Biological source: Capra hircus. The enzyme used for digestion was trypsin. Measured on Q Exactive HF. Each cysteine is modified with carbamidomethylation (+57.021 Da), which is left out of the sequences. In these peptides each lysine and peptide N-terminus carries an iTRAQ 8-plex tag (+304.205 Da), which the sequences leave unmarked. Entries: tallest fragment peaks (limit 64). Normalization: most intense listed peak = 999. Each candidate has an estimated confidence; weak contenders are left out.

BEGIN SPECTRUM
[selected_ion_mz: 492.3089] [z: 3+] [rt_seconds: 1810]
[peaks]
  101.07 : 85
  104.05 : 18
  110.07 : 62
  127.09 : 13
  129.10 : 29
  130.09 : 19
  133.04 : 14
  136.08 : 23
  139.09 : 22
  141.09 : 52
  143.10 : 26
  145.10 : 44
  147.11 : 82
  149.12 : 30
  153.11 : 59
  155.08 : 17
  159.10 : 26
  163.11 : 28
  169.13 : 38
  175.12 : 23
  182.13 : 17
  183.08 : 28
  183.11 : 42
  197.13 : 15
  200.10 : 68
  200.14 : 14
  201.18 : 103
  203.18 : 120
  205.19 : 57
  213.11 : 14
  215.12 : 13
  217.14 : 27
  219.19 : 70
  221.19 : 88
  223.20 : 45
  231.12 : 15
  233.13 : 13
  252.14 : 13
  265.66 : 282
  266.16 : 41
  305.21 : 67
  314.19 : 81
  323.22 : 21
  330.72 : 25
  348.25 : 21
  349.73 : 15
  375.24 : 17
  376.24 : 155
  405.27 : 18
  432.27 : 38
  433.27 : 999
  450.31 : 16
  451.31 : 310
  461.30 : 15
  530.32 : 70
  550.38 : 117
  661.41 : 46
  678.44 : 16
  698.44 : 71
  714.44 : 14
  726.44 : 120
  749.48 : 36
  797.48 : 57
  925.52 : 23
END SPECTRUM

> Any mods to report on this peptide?
The answer is no.

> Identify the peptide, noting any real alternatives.
AGPPVAQVK 0.99

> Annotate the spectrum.
imm Q (101.07), int. GP-CO (127.09), int. GP (155.08), int. PV-CO (169.13), int. PV (197.13), int. AQ (200.10), cleaved tag (305.21), a1 (348.25), y4²⁺ (375.24), b1 (376.24), a2 (405.27), b2 (433.27), y1 (451.31), b3 (530.32), y2 (550.38), y3-NH3 (661.41), y3 (678.44), a5 (698.44), b5 (726.44), y4 (749.48), b6 (797.48), b7 (925.52)

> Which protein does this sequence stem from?
Treacle ribosome biosis factor 1 (TCOF1, A0A452DVG1), residues 675 to 683; the same sequence is also encoded elsewhere (other genes: 3).

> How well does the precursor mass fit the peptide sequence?
The expected m/z is 492.3116, making the error -5.4 ppm.

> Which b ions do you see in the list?
b1, b2, b3, b5, b6 and b7.

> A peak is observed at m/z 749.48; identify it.
The ion observed at m/z 749.48 is y4. It represents the last 4 residues (AQVK), charge 1+.